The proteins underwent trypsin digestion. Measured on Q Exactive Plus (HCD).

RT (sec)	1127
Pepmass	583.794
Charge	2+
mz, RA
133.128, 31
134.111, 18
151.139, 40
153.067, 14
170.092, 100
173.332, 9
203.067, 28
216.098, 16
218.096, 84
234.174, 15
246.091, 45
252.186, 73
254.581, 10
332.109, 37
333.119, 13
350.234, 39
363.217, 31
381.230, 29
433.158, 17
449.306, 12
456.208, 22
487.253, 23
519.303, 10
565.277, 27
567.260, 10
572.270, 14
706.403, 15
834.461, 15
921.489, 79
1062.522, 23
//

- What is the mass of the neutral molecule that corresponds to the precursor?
  1165.573 Da, the result of (m/z minus 1.00728) times 2.

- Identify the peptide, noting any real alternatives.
  NMSQEQVAQK[+4.0251]
ID confidence: 99%

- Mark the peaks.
  y1-H2O = 133.128, y1-NH3 = 134.111, y1 = 151.139, int(SQ) = 216.098, a2 = 218.096, b2 = 246.091, b3 = 333.119, y3 = 350.234, y4 = 449.306, y6 = 706.403, y7 = 834.461, y8 = 921.489

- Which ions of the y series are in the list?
  y1, y3, y4, y6, y7 and y8.

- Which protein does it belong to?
  Nondiscriminating glutamyl-tRNA synthetase EARS2, mitochondrial (EARS2, Q5JPH6), residues 169 to 178.

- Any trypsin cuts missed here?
  No missed sites.

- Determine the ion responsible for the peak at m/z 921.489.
  The ion y8 accounts for m/z 921.489: the last 8 residues (SQEQVAQK), charge 1+.